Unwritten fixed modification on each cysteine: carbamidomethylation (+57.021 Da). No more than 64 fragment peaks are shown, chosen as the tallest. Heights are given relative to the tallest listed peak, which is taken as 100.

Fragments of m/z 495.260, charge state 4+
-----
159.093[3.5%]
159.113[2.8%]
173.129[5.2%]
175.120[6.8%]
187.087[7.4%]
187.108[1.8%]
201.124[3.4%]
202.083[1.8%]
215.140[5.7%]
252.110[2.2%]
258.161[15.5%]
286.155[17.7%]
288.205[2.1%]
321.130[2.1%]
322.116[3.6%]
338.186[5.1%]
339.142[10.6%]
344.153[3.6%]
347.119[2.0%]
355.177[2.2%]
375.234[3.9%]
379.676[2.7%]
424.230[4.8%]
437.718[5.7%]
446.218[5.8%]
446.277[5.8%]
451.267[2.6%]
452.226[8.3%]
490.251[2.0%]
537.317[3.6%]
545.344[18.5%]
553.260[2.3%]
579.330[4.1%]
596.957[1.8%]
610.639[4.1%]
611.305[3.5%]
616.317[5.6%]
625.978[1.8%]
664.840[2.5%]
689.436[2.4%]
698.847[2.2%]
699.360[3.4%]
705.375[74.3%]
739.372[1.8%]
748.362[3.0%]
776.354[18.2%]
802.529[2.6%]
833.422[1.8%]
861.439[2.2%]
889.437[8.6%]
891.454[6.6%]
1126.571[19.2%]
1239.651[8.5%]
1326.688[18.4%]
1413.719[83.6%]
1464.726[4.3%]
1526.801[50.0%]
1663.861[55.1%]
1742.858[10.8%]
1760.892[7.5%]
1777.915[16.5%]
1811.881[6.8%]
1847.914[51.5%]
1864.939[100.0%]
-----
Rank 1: LSNHISSLFREDQIYR (confidence 0.99)
Formula: C87H136N26O27
Matched intensity: 63%
Cleavages seen: 13 of 15
From protein: Glucose-6-phosphate 1-dehydrogenase (G6PD, P11413)
Position in protein: 183-198
Protein's organism: Homo sapiens
Ions assigned: 1864.939 = y15, 1413.719 = y11, 1663.861 = y13, 1847.914 = y15-17, 1526.801 = y12, 1126.571 = y8, 1326.688 = y10, 1777.915 = y14, 339.142 = internal SNH, 1239.651 = y9, 452.226 = b4, 1760.892 = y14-17, 175.120 = y1, 173.129 = a2, 338.186 = y2, 424.230 = a4, 579.330 = y4, 201.124 = b2, 451.267 = y3, 252.110 = internal NH, 698.847 = y11-17^2+, 321.130 = internal SNH-18, 490.251 = y7^2+, 739.372 = b7, 202.083 = internal SN

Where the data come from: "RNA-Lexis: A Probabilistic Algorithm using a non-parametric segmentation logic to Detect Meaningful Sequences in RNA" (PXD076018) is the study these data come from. Sample from Homo sapiens. Proteolysis was carried out with trypsin. Instrument | Orbitrap Exploris 480. Multiply charged fragments may be listed at their singly charged m/z, since the data were charge-deconvoluted.